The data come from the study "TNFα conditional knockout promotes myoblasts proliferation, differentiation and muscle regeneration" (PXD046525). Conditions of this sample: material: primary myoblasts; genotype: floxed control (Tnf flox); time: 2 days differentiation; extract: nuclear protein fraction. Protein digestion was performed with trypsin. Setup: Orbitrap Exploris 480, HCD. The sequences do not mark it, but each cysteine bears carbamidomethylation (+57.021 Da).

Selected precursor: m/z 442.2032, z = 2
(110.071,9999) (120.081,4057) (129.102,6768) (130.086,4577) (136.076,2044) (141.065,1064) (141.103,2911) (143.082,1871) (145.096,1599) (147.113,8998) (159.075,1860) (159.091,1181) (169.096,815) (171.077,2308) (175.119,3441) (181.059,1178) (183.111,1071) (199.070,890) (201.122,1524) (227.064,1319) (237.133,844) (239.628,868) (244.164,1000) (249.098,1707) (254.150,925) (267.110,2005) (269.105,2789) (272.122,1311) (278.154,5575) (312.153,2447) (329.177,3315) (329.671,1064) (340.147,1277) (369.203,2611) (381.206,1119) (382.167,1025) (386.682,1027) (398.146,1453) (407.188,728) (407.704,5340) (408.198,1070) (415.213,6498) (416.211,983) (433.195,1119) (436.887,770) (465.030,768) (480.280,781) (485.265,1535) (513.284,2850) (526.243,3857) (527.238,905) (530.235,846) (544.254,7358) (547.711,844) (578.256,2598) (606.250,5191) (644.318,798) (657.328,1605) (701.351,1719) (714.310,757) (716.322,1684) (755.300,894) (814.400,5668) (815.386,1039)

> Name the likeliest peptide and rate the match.
1. (pyro)-QDIEHMK (near certain, 99%)

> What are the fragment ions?
110.071 is imm. H | 147.113 is y1 | 544.254 is y4 | 129.102 is y1-H2O | 415.213 is y3 | 278.154 is y2 | 606.250 is b5 | 130.086 is y1-NH3 | 526.243 is y4-H2O | 329.177 is y5++ | 269.105 is HM internal | 578.256 is a5 | 312.153 is a3 | 267.110 is EH internal | 249.098 is EH-H2O internal | 657.328 is y5 | 398.146 is EHM internal | 227.064 is b2 | 340.147 is b3 | 433.195 is parent-H2O++ | 386.682 is y6++ | 527.238 is y4-NH3 | 199.070 is a2